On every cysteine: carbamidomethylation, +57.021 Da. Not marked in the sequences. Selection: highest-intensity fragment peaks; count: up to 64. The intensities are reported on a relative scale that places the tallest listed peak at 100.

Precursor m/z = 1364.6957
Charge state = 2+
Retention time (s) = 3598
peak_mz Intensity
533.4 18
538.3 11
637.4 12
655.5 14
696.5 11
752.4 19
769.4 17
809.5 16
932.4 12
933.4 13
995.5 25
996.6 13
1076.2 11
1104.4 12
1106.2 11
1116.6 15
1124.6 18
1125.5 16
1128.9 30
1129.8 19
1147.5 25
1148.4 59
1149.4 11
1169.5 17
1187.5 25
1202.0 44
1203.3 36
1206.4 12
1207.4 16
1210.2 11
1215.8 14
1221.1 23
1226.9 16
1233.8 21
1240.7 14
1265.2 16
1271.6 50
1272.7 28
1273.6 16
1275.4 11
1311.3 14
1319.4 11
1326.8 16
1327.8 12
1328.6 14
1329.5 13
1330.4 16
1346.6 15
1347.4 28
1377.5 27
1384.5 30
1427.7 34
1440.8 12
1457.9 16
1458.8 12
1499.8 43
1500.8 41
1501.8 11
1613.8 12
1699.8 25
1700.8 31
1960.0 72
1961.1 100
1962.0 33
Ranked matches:
  TVVNAAVNPYSLDIFEGELYWISK (99%)
Modified residues: none; Source protein: Low-density lipoprotein receptor-related protein 2 (LRP2, F6ZGI6); Position in protein: 4272-4295; Organism: Equus caballus; Neutral mass: 2727.377 Da; Order not shown by the fragments: T1-V7, D13-I14, G17-E18, W21-K24
Identified fragments: 533.4 y4, 696.5 y5, 809.5 y6, 995.5 y8, 1124.6 y9, 1271.6 y10, 1499.8 y12, 1699.8 y14, 932.4 y15++, 1960.0 y16, 655.5 b7, 769.4 b8, 1116.6 b11, 1457.9 b14, 538.3 b6-H2O, 637.4 b7-H2O, 752.4 b8-NH3, 1440.8 b14-NH3, 996.6 y8 M+1, 1272.7 y10 M+1, 1458.8 b14 M+1, 1500.8 y12 M+1, 1700.8 y14 M+1, 1961.1 y16 M+1

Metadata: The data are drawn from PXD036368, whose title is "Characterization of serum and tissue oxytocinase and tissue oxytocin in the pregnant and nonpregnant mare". The sample was prepared from Equus caballus. The study characterizes oxytocinase (LNPEP) and oxytocin (OXT) in mares across reproductive states and tissues. For LC-MS/MS, SDS-PAGE gel bands at the expected molecular weights of LNPEP (about 115-150 kDa) and OXT (about 10-17 kDa) were excised from equine tissue extracts to confirm protein identity. Digestion enzyme: trypsin. Instrument of acquisition: Orbitrap Fusion. The fragment scans are low resolution (about ±0.5 m/z).